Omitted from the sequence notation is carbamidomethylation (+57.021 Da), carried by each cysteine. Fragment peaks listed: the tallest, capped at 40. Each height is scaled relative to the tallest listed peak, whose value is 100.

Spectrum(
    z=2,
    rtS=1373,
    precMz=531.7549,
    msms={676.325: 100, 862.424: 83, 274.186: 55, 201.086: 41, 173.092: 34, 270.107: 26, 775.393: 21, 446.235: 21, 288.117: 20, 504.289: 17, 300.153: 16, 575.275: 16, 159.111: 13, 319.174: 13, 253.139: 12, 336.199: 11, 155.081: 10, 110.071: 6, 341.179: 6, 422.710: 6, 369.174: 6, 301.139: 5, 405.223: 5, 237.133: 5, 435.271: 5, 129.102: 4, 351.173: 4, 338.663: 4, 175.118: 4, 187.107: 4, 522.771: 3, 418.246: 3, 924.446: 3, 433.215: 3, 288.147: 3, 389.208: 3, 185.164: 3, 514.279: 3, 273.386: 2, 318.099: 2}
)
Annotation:
159.111 → SV-CO internal
173.092 → a2
175.118 → y1
187.107 → SV internal
201.086 → b2
270.107 → b3-H2O
274.186 → y2
288.117 → b3
338.663 → y6 2+
369.174 → b4-H2O
389.208 → y3
422.710 → y8-H2O 2+
446.235 → y4
575.275 → y5
676.325 → y6
775.393 → y7
862.424 → y8
Match: AESVTEGDVR (high, 99%)
Monoisotopic mass: 1061.4989 Da
Mass error: -3.5 ppm
Matched intensity: 76%
Bonds covered: 8 of 9
Protein: Dihydrolipoyllysine-residue succinyltransferase component of 2-oxoglutarate dehydrogenase complex, mitochondrial (DLST, P36957)
Protein positions: 79-88

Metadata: Material from Homo sapiens was analysed. Dissociation method: HCD.